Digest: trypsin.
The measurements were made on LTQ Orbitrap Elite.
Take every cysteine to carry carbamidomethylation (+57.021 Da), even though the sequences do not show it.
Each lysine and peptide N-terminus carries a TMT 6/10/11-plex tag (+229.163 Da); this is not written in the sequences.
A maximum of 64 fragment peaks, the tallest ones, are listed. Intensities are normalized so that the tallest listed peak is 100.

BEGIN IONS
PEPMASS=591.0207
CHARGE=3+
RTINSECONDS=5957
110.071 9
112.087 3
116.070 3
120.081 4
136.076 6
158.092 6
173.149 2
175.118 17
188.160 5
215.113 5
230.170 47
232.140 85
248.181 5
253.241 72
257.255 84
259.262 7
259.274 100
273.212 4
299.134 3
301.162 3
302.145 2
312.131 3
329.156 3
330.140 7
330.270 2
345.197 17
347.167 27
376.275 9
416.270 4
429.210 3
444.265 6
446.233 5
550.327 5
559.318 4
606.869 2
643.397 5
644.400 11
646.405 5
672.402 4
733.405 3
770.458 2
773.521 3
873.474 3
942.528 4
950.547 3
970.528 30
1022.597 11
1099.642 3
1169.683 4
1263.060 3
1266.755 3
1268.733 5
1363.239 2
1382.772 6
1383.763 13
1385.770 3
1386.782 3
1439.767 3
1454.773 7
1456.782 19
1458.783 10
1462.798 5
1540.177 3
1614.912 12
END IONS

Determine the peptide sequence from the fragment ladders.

In neutral form, the 3+ precursor at m/z 591.0207 has a mass of 1770.040 Da.

y ions in order from the C-terminus, measured from water plus a proton (19.018):
y1 175.118: +156.100 = R
y2 232.140: +57.022 = G
y3 347.167: +115.027 = perhaps D
y4 446.233: +99.066 = V
y5 559.318: +113.085 = L/I
y6 672.402: +113.084 = L/I
y8 873.474: +201.072 = possibly N + S
y9 970.528: +97.054 = P
The gap from the last y ion to the whole peptide (MH+) is 800.52, which corresponds to a stretch that the mass alone does not identify

Stepping through the b ions from the N-terminus, beginning from a proton (1.007):
b1 345.197: +344.190 = D with the terminal +229.16
b2 444.265: +99.068 = V
b 1099.642: +655.377 = a stretch that the mass alone does not identify

Given the precursor mass, the b ion at 444.265 and the y ion at 970.528 break bonds that are 357.26 apart: K(+229.16)

Partial sequence: DVKP<gap 201.072>LLV<gap 115.027>GR. L is written for L/I.

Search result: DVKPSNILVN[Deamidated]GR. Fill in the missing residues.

201.072 = SN (calculated 201.075)
115.027 = N[Deamidated] (calculated 115.027)
The peptide's calculated mass is 1770.041 Da.

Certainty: 99%
Peaks accounted for:
| m/z | ion |
|---|---|
| 232.140 | y2 |
| 230.170 | intact tag |
| 970.528 | y9 |
| 347.167 | y3 |
| 345.197 | b1 |
| 175.118 | y1 |
| 330.140 | y3-NH3 |
| 158.092 | y1-NH3 |
| 444.265 | b2 |
| 215.113 | y2-NH3 |
| 550.327 | b6(2+) |
| 446.233 | y4 |
| 559.318 | y5 |
| 416.270 | a2 |
| 672.402 | y6 |
| 299.134 | int(PSN) |
| 873.474 | y8 |
| 773.521 | a3 |
| 1099.642 | b6 |
| 429.210 | y4-NH3 |
| 329.156 | y3-H2O |
| 112.087 | imm R-NH3 |
| 606.869 | b7(2+) |
| 770.458 | b10(2+) |